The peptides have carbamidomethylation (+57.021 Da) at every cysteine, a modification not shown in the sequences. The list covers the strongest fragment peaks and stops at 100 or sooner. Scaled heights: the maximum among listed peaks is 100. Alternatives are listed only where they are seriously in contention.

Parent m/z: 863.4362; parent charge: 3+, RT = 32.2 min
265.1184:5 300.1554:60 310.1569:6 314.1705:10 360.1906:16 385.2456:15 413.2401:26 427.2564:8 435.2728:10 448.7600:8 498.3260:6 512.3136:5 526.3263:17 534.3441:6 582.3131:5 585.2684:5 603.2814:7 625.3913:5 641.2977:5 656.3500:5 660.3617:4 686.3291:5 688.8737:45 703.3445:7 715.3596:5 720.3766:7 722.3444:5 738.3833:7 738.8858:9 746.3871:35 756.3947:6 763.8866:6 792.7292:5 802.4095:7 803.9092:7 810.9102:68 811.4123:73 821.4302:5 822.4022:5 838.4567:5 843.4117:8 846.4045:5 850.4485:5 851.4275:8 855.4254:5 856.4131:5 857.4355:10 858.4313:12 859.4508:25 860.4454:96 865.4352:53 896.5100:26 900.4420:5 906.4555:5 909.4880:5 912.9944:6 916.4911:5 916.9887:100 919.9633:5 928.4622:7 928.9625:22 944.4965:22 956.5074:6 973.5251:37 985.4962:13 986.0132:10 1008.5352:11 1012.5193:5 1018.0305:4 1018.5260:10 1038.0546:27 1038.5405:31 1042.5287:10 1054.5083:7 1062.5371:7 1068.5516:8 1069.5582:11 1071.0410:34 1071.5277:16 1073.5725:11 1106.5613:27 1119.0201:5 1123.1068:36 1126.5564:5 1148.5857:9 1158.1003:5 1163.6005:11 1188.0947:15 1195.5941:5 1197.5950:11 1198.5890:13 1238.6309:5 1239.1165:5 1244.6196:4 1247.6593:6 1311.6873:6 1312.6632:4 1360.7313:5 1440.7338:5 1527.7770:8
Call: LTYAGNLESLSELEGDPQHVFIR (90%)
Chemical formula: C115H178N30O38; Precursor mass error: -2.0 ppm; Bond coverage: 8 of 22; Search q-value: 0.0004; From protein: dTDP-glucose 4,6-dehydratase (rfbB, A0A7Y4ID12); Residues: 35-57; Stretches of unproven order: L1-L7, E8-L10, E12-L13, G15-D16, P17-H19, F21-R23
Identified fragments:
435.27 → y3
534.34 → y4
896.51 → y7
448.76 → y7++
1068.55 → y9
1197.60 → y10
720.38 → y12++
763.89 → y13++
928.46 → y16++
1062.54 → b10
811.41 → y14-H2O++
855.43 → y15-NH3++
919.96 → y16-NH3++
360.19 → b3-H2O
603.28 → b6-NH3
1198.59 → b22-H2O++
857.44 → prec-H2O+++
1069.56 → y9 isotope

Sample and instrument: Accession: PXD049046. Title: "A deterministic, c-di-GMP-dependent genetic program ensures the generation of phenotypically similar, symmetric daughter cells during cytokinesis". The sample is from Myxococcus xanthus. Recorded for this sample: material: cells; treatment: biotin 100 µM and cephalexin 35 µg/ml; time: 4 h; medium: 1% CTT liquid medium; extract: streptavidin enrichment of biotinylated proteins, on-bead tryptic digest. Digestion was done with trypsin. Spectra were acquired by HCD fragmentation; the instrument was Orbitrap Exploris 480.